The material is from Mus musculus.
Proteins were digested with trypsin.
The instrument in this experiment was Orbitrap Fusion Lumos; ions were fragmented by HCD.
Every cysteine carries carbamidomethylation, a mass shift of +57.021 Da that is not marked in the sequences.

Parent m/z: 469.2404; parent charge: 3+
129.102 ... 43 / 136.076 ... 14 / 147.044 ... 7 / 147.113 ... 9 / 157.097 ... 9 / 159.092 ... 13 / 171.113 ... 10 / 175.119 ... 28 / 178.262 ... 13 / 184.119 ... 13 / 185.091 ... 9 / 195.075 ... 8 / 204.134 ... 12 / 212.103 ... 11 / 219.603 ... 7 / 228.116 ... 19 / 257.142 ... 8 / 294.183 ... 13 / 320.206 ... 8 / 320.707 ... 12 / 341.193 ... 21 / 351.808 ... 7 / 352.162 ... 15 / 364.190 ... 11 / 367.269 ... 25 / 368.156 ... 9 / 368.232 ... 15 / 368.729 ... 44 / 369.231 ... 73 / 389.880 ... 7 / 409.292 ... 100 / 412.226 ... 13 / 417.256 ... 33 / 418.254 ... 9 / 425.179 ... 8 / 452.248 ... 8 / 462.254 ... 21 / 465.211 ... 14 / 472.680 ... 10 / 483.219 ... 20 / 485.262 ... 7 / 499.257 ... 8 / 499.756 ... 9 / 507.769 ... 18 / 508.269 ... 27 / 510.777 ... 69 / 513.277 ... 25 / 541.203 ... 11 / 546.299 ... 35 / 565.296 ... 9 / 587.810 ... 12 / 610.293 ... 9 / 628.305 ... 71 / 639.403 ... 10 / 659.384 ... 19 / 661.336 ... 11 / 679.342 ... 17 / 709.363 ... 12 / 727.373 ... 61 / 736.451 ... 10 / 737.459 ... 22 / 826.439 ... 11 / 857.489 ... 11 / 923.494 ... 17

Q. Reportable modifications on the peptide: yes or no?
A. Modifications to report: none.

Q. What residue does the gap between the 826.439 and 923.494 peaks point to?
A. The step is 97.055; proline (P) has residue mass 97.053 and matches it.

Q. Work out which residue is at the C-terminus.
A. Residue: lysine (K).

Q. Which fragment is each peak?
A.
* 129.10 = y(1)-H2O
* 147.11 = y(1)
* 195.08 = b(2)-NH3
* 204.13 = y(2)
* 212.10 = b(2)
* 257.14 = y(5)(2+)
* 294.18 = int. PPV
* 341.19 = y(3)
* 364.19 = y(7)(2+)
* 368.16 = b(4)-H2O
* 412.23 = y(4)
* 425.18 = int. DTAH
* 462.25 = y(9)(2+)
* 465.21 = b(5)-H2O
* 483.22 = b(5)
* 510.78 = y(10)(2+)
* 513.28 = y(5)
* 565.30 = int. PSSPPV
* 610.29 = y(6)-H2O
* 628.31 = y(6)
* 661.34 = b(7)-H2O
* 679.34 = b(7)
* 709.36 = y(7)-H2O
* 727.37 = y(7)
* 826.44 = y(8)
* 923.49 = y(9)

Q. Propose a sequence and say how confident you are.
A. NPSSPPVVDTAHGK
Confidence: 0.99

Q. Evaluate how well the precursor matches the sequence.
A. m/z calculated: 469.2405. Resulting error: -0.3 ppm.

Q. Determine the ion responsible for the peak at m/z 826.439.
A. m/z 826.439 is y(8): the last 8 residues (VVDTAHGK), charge 1+.

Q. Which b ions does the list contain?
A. b2, b5 and b7.